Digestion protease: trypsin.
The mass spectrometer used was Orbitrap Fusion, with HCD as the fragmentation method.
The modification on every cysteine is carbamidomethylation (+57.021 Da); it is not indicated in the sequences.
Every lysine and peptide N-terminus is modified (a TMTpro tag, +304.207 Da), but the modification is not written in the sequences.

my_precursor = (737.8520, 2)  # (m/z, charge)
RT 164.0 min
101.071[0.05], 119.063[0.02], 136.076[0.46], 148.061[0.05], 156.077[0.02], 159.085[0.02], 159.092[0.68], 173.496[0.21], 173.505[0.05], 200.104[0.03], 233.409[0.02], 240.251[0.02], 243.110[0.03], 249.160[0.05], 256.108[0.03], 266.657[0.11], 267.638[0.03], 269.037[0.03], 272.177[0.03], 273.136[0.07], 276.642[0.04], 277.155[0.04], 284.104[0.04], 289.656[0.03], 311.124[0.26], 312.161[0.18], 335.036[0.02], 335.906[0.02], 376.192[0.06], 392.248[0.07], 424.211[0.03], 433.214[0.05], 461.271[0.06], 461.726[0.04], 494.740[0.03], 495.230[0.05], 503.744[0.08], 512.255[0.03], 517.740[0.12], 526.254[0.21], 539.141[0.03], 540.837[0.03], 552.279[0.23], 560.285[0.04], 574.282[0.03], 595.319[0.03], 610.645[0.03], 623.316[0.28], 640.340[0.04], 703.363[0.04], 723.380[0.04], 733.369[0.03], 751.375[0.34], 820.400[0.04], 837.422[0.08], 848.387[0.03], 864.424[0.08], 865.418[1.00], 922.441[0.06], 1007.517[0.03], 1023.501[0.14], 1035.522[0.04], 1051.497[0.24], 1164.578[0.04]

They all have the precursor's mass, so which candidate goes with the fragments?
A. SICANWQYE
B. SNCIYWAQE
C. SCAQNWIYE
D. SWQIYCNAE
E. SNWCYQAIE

Answer: C (SCAQNWIYE).

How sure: almost certain, 99%
Marked peaks:
101.071: Q immonium
136.076: Y immonium
148.061: y1
159.092: W immonium
200.104: AQ internal
243.110: QN internal
249.160: IY-CO internal
277.155: IY internal
311.124: y2
392.248: b1
424.211: y3
552.279: b2
595.319: a3
623.316: b3
723.380: a4
733.369: b4-H2O
751.375: b4
837.422: a5
848.387: b5-NH3
865.418: b5
1023.501: a6
1051.497: b6
1164.578: b7